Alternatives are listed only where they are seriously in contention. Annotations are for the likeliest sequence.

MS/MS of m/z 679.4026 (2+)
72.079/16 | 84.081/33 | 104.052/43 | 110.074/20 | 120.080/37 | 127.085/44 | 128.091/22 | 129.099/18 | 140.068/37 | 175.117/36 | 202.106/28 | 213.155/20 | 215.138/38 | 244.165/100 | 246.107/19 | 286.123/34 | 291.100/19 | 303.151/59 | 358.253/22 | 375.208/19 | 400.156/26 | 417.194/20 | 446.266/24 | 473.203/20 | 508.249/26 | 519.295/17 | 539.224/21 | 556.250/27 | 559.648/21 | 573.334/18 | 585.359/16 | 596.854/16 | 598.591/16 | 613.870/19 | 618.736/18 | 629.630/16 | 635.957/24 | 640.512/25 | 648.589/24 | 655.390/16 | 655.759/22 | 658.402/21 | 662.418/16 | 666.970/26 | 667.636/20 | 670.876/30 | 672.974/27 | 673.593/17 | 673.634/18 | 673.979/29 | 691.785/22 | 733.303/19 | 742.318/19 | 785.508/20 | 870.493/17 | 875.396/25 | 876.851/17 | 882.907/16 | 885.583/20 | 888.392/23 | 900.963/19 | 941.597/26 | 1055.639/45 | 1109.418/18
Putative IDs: unknown
Neutral mass: 1356.791 Da

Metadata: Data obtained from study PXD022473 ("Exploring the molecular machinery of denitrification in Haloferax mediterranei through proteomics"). This sample is of Haloferax mediterranei ATCC 33500 origin. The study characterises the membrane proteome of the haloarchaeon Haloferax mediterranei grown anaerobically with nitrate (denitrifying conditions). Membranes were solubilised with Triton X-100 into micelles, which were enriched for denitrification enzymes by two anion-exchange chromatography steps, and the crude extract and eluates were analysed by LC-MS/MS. The sample: strain: R-4 (ATCC 33500); material: membrane fraction (detergent micelles); genotype: wild type; treatment: anaerobic with 50 mM nitrate (denitrifying); time: 6 days anaerobic incubation; medium: 20% salt water with 0.5% yeast extract; extract: Triton X-100 solubilised membrane proteins; method: reversed-phase peptide LC, positive ESI QTOF, Auto MS/MS. Protease for the digest: trypsin. Acquired with CID fragmentation.